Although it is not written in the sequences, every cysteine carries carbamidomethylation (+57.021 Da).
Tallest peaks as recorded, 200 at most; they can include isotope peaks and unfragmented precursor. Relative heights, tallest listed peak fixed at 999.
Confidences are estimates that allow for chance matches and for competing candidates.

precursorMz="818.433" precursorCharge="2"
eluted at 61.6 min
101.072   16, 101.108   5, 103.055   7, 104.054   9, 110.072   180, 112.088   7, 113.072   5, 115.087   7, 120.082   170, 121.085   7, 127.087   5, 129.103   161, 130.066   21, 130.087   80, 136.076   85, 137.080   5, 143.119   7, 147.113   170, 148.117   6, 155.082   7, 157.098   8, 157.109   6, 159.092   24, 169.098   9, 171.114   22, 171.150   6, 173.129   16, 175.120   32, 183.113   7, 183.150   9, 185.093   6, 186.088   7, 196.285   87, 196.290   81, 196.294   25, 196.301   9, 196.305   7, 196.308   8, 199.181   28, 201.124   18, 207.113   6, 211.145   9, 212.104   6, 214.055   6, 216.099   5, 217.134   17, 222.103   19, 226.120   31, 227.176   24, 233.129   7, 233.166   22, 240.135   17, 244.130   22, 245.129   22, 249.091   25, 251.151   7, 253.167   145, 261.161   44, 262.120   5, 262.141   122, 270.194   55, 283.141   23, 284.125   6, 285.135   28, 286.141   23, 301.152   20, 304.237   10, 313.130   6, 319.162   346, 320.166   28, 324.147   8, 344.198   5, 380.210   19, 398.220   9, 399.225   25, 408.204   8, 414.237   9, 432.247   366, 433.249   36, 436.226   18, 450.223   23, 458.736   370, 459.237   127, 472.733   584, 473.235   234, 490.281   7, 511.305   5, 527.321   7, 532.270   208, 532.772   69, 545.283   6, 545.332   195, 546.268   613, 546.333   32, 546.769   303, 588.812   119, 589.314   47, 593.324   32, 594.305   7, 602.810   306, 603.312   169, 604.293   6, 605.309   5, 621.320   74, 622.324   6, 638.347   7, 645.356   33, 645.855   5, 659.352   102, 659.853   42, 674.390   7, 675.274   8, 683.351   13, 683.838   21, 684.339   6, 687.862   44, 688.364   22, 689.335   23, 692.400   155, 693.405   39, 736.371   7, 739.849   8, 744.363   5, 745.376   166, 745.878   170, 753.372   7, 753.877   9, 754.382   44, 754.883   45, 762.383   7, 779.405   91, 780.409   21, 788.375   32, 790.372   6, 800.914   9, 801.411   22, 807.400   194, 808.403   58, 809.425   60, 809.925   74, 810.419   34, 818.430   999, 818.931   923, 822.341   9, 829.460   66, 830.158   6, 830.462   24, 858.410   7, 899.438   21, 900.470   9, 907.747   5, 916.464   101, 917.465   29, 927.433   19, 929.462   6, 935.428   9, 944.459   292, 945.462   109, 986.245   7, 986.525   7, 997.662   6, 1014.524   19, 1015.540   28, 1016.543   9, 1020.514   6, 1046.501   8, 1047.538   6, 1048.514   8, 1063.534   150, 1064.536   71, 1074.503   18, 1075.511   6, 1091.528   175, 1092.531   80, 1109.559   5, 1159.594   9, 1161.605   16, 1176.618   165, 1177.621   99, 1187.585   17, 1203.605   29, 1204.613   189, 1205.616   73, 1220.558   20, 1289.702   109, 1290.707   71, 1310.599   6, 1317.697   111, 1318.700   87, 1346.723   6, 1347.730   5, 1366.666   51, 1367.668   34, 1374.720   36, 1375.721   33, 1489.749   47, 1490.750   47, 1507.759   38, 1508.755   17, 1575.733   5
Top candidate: LRYGMWHFLLGDK [0.99]
Mods: none | Calculated monoisotopic mass: 1634.8392 Da | Intensity explained: 83% | From protein: NADH dehydrogenase [ubiquinone] 1 alpha subcomplex subunit 10, mitochondrial (NDUFA10, O95299) | Protein positions: 36-48 | Observed mass: 1634.851 Da
Ion assignments: 101.108 [immonium K]; 104.054 [immonium M]; 110.072 [immonium H]; 112.088 [immonium R-NH3]; 120.082 [immonium F]; 121.085 [immonium F isotope]; 129.103 [y1-H2O+]; 130.087 [y1-NH3+]; 136.076 [immonium Y]; 137.080 [immonium Y isotope]; 143.119 [internal-LG-CO]; 147.113 [y1+]; 148.117 [y1+ isotope]; 159.092 [immonium W]; 171.114 [internal-LG]; 199.181 [internal-LL-CO]; 227.176 [internal-LL]; 233.166 [internal-FL-CO]; 244.130 [y2-H2O+]; 253.167 [b2-NH3+]; 261.161 [internal-FL]; 262.141 [y2+]; 270.194 [b2+]; 285.135 [internal-HF]; 286.141 [internal-LGD]; 301.152 [y3-H2O+]; 319.162 [y3+]; 320.166 [y3+ isotope]; 324.147 [internal-WH]; 398.220 [internal-HFL]; 399.225 [internal-LLGD]; 414.237 [y4-H2O+]; 432.247 [y4+]; 433.249 [y4+ isotope]; 472.733 [b7++]; 473.235 [b7++ isotope]; 490.281 [b4+]; 511.305 [internal-HFLL]; 527.321 [y5-H2O+]; 545.332 [y5+]; 546.268 [b8++]; 546.333 [y5+ isotope]; 546.769 [b8++ isotope]; 593.324 [a5+]; 602.810 [b9++]; 603.312 [b9++ isotope]; 604.293 [b5-NH3+]; 621.320 [b5+]; 622.324 [b5+ isotope]; 659.352 [b10++]; 659.853 [b10++ isotope]; 674.390 [y6-H2O+]; 683.838 [y11++]; 684.339 [y11++ isotope]; 687.862 [b11++]; 688.364 [b11++ isotope]; 692.400 [y6+]; 693.405 [y6+ isotope]; 736.371 [b12-H2O++]; 745.376 [b12++]; 745.878 [b12++ isotope]; 753.372 [y12-NH3++]; 753.877 [y12-NH3++ isotope]; 779.405 [a6+]; 780.409 [a6+ isotope]; 790.372 [b6-NH3+]; 807.400 [b6+]; 808.403 [b6+ isotope]; 809.425 [prec-H2O++]; 809.925 [prec-H2O++ isotope]; 818.430 [prec++]; 818.931 [prec++ isotope]; 829.460 [y7+]; 830.462 [y7+ isotope]; 916.464 [a7+]; 917.465 [a7+ isotope]; 927.433 [b7-NH3+]; 944.459 [b7+]; 945.462 [b7+ isotope]; 1015.540 [y8+]; 1016.543 [y8+ isotope]; 1063.534 [a8+]; 1064.536 [a8+ isotope]; 1074.503 [b8-NH3+]; 1075.511 [b8-NH3+ isotope]; 1091.528 [b8+]; 1092.531 [b8+ isotope]; 1176.618 [a9+]; 1177.621 [a9+ isotope]; 1187.585 [b9-NH3+]; 1203.605 [y10+]; 1204.613 [b9+]; 1205.616 [b9+ isotope]; 1289.702 [a10+]; 1290.707 [a10+ isotope]; 1317.697 [b10+]; 1318.700 [b10+ isotope]; 1346.723 [a11+]; 1347.730 [a11+ isotope]; 1366.666 [y11+]; 1367.668 [y11+ isotope]; 1374.720 [b11+]; 1375.721 [b11+ isotope]; 1489.749 [b12+]; 1490.750 [b12+ isotope]

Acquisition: Source species: Homo sapiens. Experimental condition: strain: HEK293; material: cells; fraction: 13. The enzyme used for digestion was trypsin. Fragment ions were generated by HCD.